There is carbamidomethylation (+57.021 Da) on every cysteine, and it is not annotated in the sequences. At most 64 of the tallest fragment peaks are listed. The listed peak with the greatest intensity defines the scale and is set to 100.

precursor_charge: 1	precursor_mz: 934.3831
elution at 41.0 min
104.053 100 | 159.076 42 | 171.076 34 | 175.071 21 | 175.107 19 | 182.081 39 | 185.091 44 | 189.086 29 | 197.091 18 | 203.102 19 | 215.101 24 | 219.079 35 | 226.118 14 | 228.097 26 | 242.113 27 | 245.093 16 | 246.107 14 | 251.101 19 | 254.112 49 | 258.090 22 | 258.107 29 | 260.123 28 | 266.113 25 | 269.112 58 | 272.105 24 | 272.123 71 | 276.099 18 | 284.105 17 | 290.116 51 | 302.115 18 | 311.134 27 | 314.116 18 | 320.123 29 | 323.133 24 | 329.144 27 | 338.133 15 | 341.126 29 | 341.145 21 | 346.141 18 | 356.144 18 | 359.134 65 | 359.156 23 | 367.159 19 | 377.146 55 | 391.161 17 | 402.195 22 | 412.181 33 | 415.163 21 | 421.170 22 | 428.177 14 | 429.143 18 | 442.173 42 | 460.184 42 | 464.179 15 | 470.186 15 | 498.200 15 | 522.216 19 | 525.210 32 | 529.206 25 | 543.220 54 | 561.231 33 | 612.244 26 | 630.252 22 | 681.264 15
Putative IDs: {"TGMSTTSSY": "99%"}
Formula: C37H59N9O17S
Precursor mass error: +0.9 ppm
Matched intensity: 31%
Bond coverage: 6 of 8
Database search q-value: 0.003
Residues whose order the peaks leave open: T1-G2
Fragment ions: {"imm. M": 104.053, "b4-H2O+": 359.134, "y2+": 269.112, "b4+": 377.146, "b3+": 290.116, "b2+": 159.076, "b5-H2O+": 460.184, "y1+": 182.081, "b6-H2O+": 561.231, "int GMS-H2O": 258.090, "y2-H2O+": 251.101, "y3+": 356.144, "int GMS": 276.099, "y3-H2O+": 338.133}

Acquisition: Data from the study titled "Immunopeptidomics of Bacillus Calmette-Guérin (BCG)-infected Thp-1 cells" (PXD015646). A protease was not used on the sample before the peptides were measured. MS instrument: Orbitrap Fusion Lumos.